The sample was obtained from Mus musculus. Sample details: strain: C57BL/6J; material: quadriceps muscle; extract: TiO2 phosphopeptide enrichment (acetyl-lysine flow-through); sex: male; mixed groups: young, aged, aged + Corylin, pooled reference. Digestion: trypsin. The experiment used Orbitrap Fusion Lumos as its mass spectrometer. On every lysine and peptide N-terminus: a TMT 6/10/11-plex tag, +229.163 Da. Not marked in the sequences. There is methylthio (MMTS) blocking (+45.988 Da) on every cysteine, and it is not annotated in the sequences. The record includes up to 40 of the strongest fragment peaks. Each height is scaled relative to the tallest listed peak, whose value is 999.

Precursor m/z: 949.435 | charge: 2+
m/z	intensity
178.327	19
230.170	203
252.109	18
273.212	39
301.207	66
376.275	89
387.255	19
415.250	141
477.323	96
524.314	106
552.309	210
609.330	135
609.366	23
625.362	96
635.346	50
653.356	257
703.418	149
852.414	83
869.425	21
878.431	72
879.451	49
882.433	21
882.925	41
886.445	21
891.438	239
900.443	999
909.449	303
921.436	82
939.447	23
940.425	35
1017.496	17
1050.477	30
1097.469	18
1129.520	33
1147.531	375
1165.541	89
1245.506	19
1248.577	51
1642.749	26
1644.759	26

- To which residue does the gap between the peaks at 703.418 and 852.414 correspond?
  The gap comes to 148.996. The residue that fits is cysteine (C) with methylthio (MMTS) blocking, residue mass 148.997.

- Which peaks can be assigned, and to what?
  376.275 y1 +K, 477.323 y2 +T, 703.418 y4 +PE, 852.414 y5 +C, 1245.506 y8 +PES[+79.9663], 301.207 b1 +A, 415.250 b2 +N, 552.309 b3 +H, 653.356 b4 +T, 879.451 b6 +PE, 921.436 y6-H3PO4, 1050.477 y7-H3PO4, 1147.531 y8-H3PO4, 1248.577 y9-H3PO4, 635.346 b4-H2O, 1097.469 b8-H3PO4, 273.212 a1, 387.255 a2, 524.314 a3, 625.362 a4, 900.443 parent-H3PO4²⁺, 940.425 parent-H2O²⁺, 252.109 internal NH, 230.170 whole tag

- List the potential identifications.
  ANHTPES[+79.9663]CPETK
Chance of being right: 99%

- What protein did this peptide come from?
  Titin (Ttn, A2ASS6), residues 18951 to 18962.

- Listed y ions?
  y1, y2, y4, y5 and y8.

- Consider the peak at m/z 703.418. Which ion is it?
  m/z 703.418 is identified as y4, representing the last 4 residues (PETK), charge 1+.

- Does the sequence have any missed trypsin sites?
  No, none.